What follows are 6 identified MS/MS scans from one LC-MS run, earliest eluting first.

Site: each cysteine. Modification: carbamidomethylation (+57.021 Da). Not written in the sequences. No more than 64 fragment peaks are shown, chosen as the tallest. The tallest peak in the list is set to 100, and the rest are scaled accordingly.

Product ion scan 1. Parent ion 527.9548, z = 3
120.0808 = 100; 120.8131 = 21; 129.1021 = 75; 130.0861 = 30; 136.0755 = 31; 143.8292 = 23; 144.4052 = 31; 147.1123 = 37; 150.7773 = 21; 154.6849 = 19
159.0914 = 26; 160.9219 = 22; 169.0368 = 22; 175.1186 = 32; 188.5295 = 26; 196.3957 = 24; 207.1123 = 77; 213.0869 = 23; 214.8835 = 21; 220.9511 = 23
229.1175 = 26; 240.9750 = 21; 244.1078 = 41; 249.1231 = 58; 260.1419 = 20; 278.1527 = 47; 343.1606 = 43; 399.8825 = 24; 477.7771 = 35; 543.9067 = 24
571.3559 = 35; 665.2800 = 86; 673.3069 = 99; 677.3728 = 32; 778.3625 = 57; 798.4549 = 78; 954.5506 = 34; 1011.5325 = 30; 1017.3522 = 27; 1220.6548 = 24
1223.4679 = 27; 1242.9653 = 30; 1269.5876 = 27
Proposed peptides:
* LDNVWGVGGGQRPVK (90%)
PTMs: none
Calculated monoisotopic mass: 1580.8423 Da
Source protein: Programmed cell death protein 4 (pdcd4a, A0A671X7B3)
Species: Sparus aurata
Measured neutral mass: 1580.843 Da
Residues the ladder does not order: L1-D2, V4-W5, G6-V7, G8-V14
Marked peaks: 129.1021 is y(1)-18; 130.0861 is y(1)-17; 147.1123 is y(1); 159.0914 is immonium W; 229.1175 is b(2); 343.1606 is b(3); 477.7771 is y(10)(2+); 677.3728 is y(13)(2+); 798.4549 is y(8); 954.5506 is y(10)

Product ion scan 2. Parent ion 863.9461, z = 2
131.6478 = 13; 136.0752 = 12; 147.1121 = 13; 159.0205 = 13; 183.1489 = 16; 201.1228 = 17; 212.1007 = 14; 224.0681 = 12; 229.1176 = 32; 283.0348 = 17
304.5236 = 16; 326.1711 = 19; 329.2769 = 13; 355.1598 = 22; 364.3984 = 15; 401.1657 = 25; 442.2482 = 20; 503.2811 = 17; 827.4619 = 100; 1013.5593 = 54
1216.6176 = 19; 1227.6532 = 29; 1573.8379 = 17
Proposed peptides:
* VEGDVDVSVPNIEGGIK (90%)
PTMs: none
Calculated monoisotopic mass: 1725.8785 Da
Source protein: AHNAK nucleoprotein (AHNAK, A0A671VWS5)
Species: Sparus aurata
Measured neutral mass: 1725.878 Da
Residues the ladder does not order: V1-E2, G3-D4, D6-V7, S8-V9, P10-I12, E13-I16
Marked peaks: 147.1121 is y(1); 201.1228 is a(2); 212.1007 is internal PN; 229.1176 is b(2); 401.1657 is b(4); 503.2811 is y(5); 827.4619 is y(8); 1013.5593 is y(10); 1227.6532 is y(12)

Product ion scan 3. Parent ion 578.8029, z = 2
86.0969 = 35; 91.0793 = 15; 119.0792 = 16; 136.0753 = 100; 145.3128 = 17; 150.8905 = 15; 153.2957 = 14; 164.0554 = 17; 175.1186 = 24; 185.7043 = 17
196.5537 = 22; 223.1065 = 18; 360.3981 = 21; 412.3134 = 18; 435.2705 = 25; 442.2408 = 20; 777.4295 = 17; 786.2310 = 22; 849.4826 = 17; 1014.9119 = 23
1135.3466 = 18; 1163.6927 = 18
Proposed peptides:
* GSYSVLDLFR (90%)
PTMs: none
Calculated monoisotopic mass: 1155.5924 Da
Source protein: Solute carrier family 22 member 6 (slc22a6l, A0A671V0F0)
Species: Sparus aurata
Measured neutral mass: 1155.591 Da
Residues the ladder does not order: G1-Y3, S4-D7, L8-F9
Marked peaks: 86.0969 is immonium L/I; 136.0753 is immonium Y; 175.1186 is y(1); 435.2705 is y(3); 849.4826 is y(7)

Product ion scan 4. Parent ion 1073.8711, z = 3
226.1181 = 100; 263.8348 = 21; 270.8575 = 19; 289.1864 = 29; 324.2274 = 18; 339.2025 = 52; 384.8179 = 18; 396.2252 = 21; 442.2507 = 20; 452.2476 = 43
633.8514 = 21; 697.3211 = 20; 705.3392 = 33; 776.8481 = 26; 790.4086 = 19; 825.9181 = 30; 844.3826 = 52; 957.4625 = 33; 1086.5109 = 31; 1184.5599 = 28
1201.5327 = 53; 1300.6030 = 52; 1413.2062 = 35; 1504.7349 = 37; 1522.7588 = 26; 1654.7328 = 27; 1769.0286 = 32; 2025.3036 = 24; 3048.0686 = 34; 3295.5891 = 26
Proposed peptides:
* GLPQLGTLGAGNHYAEIQVVDEIYNDYAAK (90%)
PTMs: none
Calculated monoisotopic mass: 3218.5884 Da
Source protein: RNA-splicing ligase RtcB homolog (RTCB, A0A671WMT3)
Species: Sparus aurata
Measured neutral mass: 3218.591 Da
Residues the ladder does not order: G1-Q4, L5-E16, I17-V19, Y24-D26, A28-K30
Marked peaks: 289.1864 is y(3); 339.2025 is internal LPQ; 396.2252 is b(4); 452.2476 is y(4); 790.4086 is b(16)(2+); 844.3826 is y(7); 957.4625 is y(8); 1086.5109 is y(9); 1201.5327 is y(10); 1300.6030 is y(11)

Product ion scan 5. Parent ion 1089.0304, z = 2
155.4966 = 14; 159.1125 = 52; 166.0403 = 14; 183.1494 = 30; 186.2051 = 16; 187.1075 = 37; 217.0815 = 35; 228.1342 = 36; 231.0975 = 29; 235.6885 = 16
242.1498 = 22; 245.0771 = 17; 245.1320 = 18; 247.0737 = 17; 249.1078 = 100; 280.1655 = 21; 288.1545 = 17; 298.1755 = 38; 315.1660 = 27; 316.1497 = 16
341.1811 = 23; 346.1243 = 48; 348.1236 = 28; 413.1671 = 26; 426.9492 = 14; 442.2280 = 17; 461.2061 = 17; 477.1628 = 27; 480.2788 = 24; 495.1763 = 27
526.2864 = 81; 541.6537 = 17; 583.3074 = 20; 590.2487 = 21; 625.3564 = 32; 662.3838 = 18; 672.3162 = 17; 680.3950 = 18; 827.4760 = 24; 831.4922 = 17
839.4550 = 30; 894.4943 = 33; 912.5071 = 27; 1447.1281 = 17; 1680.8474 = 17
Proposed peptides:
* SVTPLSLDVVDESVQIMDTE (90%)
PTMs: none
Calculated monoisotopic mass: 2176.0457 Da
Source protein: Proteasome subunit beta (PSMB10, A0A671VLI8)
Species: Sparus aurata
Measured neutral mass: 2176.046 Da
Residues the ladder does not order: S1-V2, P4-V9, V10-I16, M17-D18, T19-E20
Marked peaks: 159.1125 is a(2); 187.1075 is b(2); 231.0975 is y(2)-18; 249.1078 is y(2); 280.1655 is internal VTP-18; 288.1545 is b(3); 298.1755 is internal VTP; 315.1660 is internal SVQ; 316.1497 is internal SLD; 346.1243 is y(3)-18; 348.1236 is internal MDT; 461.2061 is internal IMDT; 477.1628 is y(4)-18; 480.2788 is b(5)-18; 495.1763 is y(4); 526.2864 is internal PLSLD; 590.2487 is y(5)-18; 625.3564 is internal PLSLDV; 680.3950 is b(7)-18; 894.4943 is b(9)-18; 912.5071 is b(9)

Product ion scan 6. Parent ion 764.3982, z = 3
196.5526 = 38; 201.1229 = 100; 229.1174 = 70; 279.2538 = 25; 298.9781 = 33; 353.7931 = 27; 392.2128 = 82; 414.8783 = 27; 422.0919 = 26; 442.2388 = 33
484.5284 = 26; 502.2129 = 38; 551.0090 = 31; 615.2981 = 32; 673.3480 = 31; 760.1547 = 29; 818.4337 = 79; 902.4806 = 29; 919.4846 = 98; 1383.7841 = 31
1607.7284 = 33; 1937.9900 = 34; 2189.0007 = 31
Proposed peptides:
* DLSADIILDMATLTGAQGISTGK (90%)
PTMs: none
Calculated monoisotopic mass: 2290.1726 Da
Source protein: Aminopeptidase like 1 (NPEPL1, A0A671YI76)
Species: Sparus aurata
Measured neutral mass: 2290.173 Da
Residues the ladder does not order: D1-L2, S3-D5, I7-L13, G15-I19, S20-K23
Marked peaks: 201.1229 is a(2); 229.1174 is b(2); 392.2128 is y(4); 502.2129 is b(5); 615.2981 is b(6); 673.3480 is y(7)-17; 818.4337 is y(9); 919.4846 is y(10)

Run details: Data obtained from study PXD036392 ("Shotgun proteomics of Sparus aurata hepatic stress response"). The sample was prepared from Sparus aurata. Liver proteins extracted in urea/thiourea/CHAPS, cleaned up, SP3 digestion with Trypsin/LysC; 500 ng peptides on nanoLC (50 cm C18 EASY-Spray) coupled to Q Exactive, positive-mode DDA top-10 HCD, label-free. The sample: material: liver; trial: overcrowding; time: 54 days. The protease here was trypsin. The instrument was Q Exactive.